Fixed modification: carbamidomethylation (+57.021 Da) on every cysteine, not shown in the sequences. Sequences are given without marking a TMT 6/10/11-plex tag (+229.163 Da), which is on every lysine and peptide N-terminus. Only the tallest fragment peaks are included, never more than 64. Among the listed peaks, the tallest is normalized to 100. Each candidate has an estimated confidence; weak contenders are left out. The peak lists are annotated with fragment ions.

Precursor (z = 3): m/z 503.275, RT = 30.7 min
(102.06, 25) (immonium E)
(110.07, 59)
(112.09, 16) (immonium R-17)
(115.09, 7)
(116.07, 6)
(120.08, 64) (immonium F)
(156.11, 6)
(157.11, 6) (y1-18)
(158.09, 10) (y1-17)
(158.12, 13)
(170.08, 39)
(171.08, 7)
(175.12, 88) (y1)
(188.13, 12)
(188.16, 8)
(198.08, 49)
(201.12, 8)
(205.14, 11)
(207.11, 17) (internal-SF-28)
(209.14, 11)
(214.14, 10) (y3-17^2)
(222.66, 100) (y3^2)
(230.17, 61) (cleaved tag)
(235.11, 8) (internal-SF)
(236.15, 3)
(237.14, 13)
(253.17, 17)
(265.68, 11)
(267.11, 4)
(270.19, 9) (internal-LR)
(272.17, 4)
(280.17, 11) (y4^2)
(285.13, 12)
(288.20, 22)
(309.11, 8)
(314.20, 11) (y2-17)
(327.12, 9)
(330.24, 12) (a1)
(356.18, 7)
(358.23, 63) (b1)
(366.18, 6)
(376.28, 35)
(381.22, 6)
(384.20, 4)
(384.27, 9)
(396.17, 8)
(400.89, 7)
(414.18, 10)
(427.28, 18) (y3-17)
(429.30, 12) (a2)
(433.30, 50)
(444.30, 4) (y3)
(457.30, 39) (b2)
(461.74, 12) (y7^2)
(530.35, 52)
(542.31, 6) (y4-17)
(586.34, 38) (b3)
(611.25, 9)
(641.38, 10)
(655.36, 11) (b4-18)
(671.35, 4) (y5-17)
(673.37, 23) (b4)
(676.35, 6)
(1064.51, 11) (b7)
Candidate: QVESFEDLRR
Posterior probability: 99%
Next best: none in contention
PTMs: only the fixed ones
Chemical formula: C62[13C]4H107N18[15N]O21
Calculated monoisotopic mass: 1506.7993 Da
Explained intensity: 55%
Bond coverage: 7 of 9
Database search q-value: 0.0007
Species: Mus musculus
Observed mass: 1506.803 Da
Order not fixed by the main ion series: F5-E6, L8-R9

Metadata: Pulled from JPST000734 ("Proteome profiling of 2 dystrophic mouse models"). The origin of the sample is Mus musculus. Conditions of this sample: strain: C57BL/6 background; material: tibialis anterior muscle; health: mixed: healthy and Duchenne muscular dystrophy models; time: 80 weeks of age; multiplexed genotypes: wild type, mdx, mdx52 (3 mice each); fraction: IEF fraction 60. Proteolysis: trypsin. The spectra come from Q Exactive, and fragmentation was by HCD.